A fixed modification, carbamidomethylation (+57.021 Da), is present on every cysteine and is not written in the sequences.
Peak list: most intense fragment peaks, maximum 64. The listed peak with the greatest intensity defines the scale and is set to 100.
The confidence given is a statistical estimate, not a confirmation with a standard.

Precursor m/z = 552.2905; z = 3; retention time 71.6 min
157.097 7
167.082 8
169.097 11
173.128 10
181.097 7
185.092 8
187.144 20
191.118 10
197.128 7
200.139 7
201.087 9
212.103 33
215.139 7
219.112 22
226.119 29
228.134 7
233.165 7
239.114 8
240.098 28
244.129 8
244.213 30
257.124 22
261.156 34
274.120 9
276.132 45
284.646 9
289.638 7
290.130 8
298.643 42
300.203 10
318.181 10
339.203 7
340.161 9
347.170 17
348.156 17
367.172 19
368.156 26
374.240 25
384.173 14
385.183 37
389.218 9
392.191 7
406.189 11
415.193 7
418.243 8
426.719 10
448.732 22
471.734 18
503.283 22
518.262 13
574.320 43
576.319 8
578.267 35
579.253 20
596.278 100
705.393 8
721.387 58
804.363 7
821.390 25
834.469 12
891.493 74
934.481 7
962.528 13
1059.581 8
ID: QQQPNPAGLFAELNK [firm, 99%]
Elemental formula: C73H115N21O23
Theoretical neutral mass: 1653.8475 Da
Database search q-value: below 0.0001
Protein's organism: Entamoeba histolytica
Precursor neutral mass: 1653.850 Da
Order not shown by the fragments: P4-N5, N14-K15
Ions assigned: int PA = 169.097, int FA-CO = 191.118, int LN-CO = 200.139, int AE = 201.087, int PN = 212.103, int FA = 219.112, int QP = 226.119, int LN = 228.134, b2-H2O = 239.114, b2-NH3 = 240.098, y2-NH3 = 244.129, b2 = 257.124, y2 = 261.156, int GLF = 318.181, int PAGL = 339.203, int QPN = 340.161, int FAE = 348.156, b3-H2O = 367.172, b3-NH3 = 368.156, y3 = 374.240, b3 = 385.183, int AGLF = 389.218, y4 = 503.283, y5 = 574.320, b5-H2O = 578.267, b5-NH3 = 579.253, b5 = 596.278, y6 = 721.387, b8-NH3 = 804.363, b8 = 821.390, y7 = 834.469, y8 = 891.493, b9 = 934.481, y9 = 962.528, y10 = 1059.581

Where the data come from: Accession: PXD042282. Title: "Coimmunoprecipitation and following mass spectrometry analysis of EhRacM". Taxonomy: Entamoeba histolytica HM-1:IMSS. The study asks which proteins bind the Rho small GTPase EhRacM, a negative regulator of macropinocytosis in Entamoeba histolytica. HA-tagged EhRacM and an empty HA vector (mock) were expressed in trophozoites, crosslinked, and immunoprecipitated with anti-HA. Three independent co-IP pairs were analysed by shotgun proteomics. Conditions of this sample: strain: HM-1:IMSS; material: trophozoites; genotype: HA-EhRacM overexpression; treatment: DSP crosslinking; medium: BIS medium; extract: anti-HA co-immunoprecipitation eluate. Digestion was done with trypsin. Source instrument: Orbitrap Fusion Lumos.